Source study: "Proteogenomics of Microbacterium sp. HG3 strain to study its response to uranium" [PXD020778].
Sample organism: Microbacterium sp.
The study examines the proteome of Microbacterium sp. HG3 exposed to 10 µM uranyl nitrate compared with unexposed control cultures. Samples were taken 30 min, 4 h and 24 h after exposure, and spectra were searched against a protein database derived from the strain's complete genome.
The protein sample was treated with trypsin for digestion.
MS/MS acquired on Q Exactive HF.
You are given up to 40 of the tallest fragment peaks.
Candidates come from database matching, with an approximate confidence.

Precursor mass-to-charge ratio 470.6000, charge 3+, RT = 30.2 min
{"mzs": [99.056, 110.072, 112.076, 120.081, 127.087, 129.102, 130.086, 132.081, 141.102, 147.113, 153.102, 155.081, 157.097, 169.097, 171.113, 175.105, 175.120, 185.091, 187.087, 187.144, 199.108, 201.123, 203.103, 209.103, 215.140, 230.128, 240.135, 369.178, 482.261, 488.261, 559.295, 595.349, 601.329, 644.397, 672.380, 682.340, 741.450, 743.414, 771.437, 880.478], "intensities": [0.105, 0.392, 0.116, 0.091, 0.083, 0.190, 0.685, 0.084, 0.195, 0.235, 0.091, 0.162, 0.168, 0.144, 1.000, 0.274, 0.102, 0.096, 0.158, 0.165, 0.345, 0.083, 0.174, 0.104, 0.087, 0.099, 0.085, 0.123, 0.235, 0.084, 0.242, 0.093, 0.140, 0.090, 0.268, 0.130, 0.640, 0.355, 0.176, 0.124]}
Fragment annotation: y1 +R (175.120), y4 +NAQ (488.261), y5 +A (559.295), y6 +I (672.380), y7 +A (743.414), y8 +H (880.478), b2 +TT (203.103), y11-18(2+) (595.349), b2-18 (185.091), a2 (175.105), Imm-H (110.072)
Sequence: TTLTLHAIANAQR
Posterior probability: 99%
Molecular formula: C60H104N20O19
Calculated monoisotopic mass: 1408.7787 Da
Mass error: -0.3 ppm
Share of listed intensity explained: 27%
Backbone bonds with an ion: 7 of 12
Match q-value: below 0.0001
Precursor neutral mass: 1408.778 Da